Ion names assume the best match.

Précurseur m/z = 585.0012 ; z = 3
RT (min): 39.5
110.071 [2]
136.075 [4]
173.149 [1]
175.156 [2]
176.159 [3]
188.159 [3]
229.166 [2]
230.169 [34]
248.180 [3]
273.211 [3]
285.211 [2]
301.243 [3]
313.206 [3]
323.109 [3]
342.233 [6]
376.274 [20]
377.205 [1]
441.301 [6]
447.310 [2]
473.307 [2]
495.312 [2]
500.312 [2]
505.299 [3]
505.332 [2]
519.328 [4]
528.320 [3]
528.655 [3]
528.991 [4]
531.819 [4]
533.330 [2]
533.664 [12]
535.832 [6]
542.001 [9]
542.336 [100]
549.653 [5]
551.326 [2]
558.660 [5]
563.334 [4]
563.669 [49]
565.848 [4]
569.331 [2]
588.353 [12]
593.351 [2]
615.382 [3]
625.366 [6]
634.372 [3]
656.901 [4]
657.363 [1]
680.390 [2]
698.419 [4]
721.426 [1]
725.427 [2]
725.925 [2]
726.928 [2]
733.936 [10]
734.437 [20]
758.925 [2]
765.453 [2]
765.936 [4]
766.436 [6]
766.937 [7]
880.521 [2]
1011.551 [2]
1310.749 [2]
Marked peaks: 376.274: y1; 588.353: y3; 473.307: y4(2+); 565.848: y6(2+); 615.382: y7(2+); 377.205: b1; 680.390: y8-NH3(2+); 563.669: precursor-CH4SO(3+); 230.169: intact tag
Best candidate: (+229.16)-M(+15.99)M(+15.99)VANK(+229.16)PDK(+229.16) [strong]
Mods: a TMT 6/10/11-plex tag on the N-terminus, oxidation on M1, oxidation on M2, a TMT 6/10/11-plex tag on K6 and a TMT 6/10/11-plex tag on K9
Chemical formula: C67[13C]12H136N15[15N]3O21S2
Calculated mass: 1751.9882 Da
Precursor error: -3.7 ppm
Explained intensity: 29%
Source protein: Sorting nexin-2 (Snx2, Q9CWK8)
Organism: Mus musculus
Precursor neutral mass: 1751.982 Da
Residues whose order the peaks leave open: A4-N5, P7-D8

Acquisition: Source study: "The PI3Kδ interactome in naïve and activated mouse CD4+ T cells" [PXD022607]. The sample comes from Mus musculus. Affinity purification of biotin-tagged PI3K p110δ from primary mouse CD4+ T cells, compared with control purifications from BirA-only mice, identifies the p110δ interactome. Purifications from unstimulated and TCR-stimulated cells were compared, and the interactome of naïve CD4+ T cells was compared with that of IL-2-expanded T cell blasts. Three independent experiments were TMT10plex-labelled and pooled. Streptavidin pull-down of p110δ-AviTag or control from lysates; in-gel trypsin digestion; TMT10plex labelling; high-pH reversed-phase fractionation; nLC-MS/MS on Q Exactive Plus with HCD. Sample conditions: material: CD4+ T cell blasts; extract: streptavidin affinity purification; mixed: p110δ-AviTag vs control pull-down, unstimulated vs TCR-stimulated. Peptides were generated by digestion with trypsin. The spectra come from Q Exactive Plus, and fragmentation was by HCD.